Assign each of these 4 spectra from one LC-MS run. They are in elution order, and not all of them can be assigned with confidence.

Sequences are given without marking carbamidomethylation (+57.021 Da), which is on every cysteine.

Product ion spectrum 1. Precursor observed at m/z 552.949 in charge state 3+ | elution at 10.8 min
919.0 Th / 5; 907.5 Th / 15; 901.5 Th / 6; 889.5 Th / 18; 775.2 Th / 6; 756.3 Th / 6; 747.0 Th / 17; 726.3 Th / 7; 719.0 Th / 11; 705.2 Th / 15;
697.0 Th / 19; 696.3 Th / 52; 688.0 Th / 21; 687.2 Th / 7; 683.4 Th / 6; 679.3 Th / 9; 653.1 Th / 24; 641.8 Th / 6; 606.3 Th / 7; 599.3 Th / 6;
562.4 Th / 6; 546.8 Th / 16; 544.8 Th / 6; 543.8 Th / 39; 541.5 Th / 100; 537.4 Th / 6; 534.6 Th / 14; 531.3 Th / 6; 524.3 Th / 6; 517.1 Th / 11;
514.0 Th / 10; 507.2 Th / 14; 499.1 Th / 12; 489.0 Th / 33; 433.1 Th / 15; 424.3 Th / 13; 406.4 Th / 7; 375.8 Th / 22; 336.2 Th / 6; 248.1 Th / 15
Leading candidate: QYKNPHNGEVIETK
ID confidence: probable
Modifications: none
Stretches of unproven order: Q1-Y2, K3-N4, N7-E12, T13-K14
Explained peaks:
696.3	b12-18^2+
889.5	y8
747.0	b13-18^2+
705.2	b12^2+
248.1	y2
514.0	y9^2+
562.4	y10^2+
683.4	y12^2+

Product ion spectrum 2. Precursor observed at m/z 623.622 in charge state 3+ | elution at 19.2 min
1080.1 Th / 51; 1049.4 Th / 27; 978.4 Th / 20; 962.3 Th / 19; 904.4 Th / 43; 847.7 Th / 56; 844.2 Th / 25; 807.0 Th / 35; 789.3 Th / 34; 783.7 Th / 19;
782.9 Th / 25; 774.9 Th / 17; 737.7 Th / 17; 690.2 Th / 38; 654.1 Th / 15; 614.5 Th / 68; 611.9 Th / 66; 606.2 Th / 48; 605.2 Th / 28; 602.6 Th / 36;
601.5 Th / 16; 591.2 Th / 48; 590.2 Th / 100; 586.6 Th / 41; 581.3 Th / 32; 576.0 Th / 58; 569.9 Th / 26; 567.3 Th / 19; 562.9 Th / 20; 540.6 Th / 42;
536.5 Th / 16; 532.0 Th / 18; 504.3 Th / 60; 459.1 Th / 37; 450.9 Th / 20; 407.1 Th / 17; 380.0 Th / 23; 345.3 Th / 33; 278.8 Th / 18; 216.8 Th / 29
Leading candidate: M(+15.99)IQTQSM(+15.99)LDVADNSGAR
ID confidence: probable
Modifications: oxidation on M1 and oxidation on M7
Stretches of unproven order: M1-L8, A11-D12, N13-A16
Explained peaks:
590.2	b10^2+
504.3	y5
847.7	b16^2+
904.4	y9
540.6	b9^2+
690.2	y7
789.3	y8
581.3	b10-18^2+
774.9	b14-18^2+

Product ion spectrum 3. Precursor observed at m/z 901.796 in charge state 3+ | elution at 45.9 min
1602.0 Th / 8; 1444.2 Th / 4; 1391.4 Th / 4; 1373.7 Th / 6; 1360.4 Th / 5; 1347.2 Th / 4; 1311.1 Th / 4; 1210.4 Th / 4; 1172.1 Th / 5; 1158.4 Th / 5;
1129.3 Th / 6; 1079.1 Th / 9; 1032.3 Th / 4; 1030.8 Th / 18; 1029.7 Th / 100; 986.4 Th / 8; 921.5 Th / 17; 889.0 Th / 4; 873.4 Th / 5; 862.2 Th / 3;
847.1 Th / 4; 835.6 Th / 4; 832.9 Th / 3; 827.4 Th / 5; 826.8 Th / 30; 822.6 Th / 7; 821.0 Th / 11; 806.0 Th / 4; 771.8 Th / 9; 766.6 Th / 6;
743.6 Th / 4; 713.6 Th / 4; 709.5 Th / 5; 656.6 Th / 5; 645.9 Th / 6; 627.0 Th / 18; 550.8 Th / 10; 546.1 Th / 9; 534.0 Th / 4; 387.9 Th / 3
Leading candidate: VALREGSLVVNSSQGGGTKDTWVVED
ID confidence: uncertain
Explained peaks:
826.8	b8
921.5	b19^2+
1373.7	y13-18
713.6	b7
1210.4	y23^2+

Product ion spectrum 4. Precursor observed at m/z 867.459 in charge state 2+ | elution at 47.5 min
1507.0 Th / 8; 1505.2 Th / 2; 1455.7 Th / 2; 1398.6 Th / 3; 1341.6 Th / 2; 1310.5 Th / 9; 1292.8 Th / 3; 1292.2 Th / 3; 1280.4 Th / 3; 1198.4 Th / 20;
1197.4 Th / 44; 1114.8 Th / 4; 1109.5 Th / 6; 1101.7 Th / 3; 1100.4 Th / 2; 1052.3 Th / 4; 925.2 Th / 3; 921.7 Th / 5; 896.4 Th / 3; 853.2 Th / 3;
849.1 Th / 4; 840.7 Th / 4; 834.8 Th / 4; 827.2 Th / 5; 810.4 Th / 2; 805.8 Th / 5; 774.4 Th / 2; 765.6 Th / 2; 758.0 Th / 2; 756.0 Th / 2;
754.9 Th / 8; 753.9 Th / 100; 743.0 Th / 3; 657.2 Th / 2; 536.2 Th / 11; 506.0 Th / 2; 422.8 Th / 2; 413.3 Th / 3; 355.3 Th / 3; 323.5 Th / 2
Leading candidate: ILPVIPAEEAMQYMK at M+1
ID confidence: probable
Modifications: none
Stretches of unproven order: P3-V4, P6-Q12, M14-K15
Explained peaks:
753.9	y13^2+
1197.4	y10
1198.4	y10 iso1
536.2	b5
1310.5	y11
1507.0	y13
1292.8	b12
1455.7	b13

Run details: Peptides were produced with trypsin as the protease. Acquisition: CID on LTQ Orbitrap. The fragment scans are low resolution (about ±0.5 m/z).